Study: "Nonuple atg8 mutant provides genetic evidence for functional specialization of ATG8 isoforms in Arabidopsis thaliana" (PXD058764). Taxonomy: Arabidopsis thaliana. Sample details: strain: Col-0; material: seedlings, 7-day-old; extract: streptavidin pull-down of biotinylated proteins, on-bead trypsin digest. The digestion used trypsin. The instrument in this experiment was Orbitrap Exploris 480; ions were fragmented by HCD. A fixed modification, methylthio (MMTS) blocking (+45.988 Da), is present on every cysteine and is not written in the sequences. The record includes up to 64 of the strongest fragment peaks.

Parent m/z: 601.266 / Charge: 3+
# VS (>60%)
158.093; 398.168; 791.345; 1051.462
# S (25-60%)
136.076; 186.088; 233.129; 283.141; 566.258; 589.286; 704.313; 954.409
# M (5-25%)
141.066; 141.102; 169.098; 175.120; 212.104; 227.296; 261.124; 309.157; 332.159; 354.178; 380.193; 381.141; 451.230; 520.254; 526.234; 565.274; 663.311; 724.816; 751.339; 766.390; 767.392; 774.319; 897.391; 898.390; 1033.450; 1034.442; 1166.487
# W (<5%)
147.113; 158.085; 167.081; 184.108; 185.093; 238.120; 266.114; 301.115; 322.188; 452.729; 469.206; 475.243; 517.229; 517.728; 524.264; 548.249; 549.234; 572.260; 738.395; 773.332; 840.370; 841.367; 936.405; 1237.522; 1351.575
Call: NAPAPNADPYSDNH(+15.99)FR (90%)
Elemental formula: C77H108N24O27
Calculated monoisotopic mass: 1800.7816 Da
Intensity explained: 84%
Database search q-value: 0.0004
Fragment matches:
mz,ion
136.076,imm Y
141.102,int AP-CO
158.093,a(2)
169.098,int AP
175.120,y(1)
184.108,int PN-CO
186.088,b(2)
212.104,int PN
233.129,int PY-CO
261.124,int PY
266.114,b(3)-NH3
283.141,b(3)
301.115,int NAD
322.188,y(2)
354.178,b(4)
380.193,int PAPN
398.168,int PNAD
451.230,b(5)
475.243,y(3)
517.229,y(8)-H2O^2
517.728,y(8)-H2O^2 isotope
526.234,y(8)^2
548.249,b(6)-NH3
565.274,b(6)
566.258,int PAPNAD
572.260,y(4)-NH3
589.286,y(4)
704.313,y(5)
724.816,y(12)^2
751.339,b(8)
773.332,y(6)-H2O
774.319,y(6)-NH3
791.345,y(6)
936.405,y(7)-H2O
954.409,y(7)
1033.450,y(8)-H2O
1034.442,y(8)-NH3
1051.462,y(8)
1166.487,y(9)
1237.522,y(10)
1351.575,y(11)